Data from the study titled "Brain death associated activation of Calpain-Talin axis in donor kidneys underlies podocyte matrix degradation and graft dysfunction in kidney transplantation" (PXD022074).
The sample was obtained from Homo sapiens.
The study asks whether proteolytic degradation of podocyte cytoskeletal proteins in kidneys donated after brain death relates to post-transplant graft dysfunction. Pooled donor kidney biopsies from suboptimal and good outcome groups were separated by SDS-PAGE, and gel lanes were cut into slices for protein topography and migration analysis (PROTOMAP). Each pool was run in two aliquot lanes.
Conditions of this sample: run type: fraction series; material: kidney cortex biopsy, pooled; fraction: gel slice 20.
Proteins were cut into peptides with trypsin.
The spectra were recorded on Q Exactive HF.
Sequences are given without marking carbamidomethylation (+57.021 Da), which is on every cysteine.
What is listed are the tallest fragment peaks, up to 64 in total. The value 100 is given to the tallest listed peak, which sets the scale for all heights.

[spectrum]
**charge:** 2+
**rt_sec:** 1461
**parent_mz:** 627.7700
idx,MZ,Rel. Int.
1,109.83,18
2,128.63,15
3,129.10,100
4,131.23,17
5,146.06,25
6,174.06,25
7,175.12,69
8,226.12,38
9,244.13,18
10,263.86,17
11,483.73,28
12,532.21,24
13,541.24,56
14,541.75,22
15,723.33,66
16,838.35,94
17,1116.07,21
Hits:
  [Acetyl]-MDKDCEMKR - confident
PTMs: acetylation on the N-terminus
Molecular formula: C48H83N15O18S3
Source protein: Methylated-DNA--protein-cysteine methyltransferase (MGMT, P16455)
Species: Homo sapiens
Precursor neutral mass: 1253.525 Da
Marked peaks: {"175.12": "y1", "723.33": "y5", "838.35": "y6", "483.73": "y7(2+)", "541.24": "y8(2+)", "174.06": "b1", "532.21": "b4", "146.06": "a1", "244.13": "int. DK"}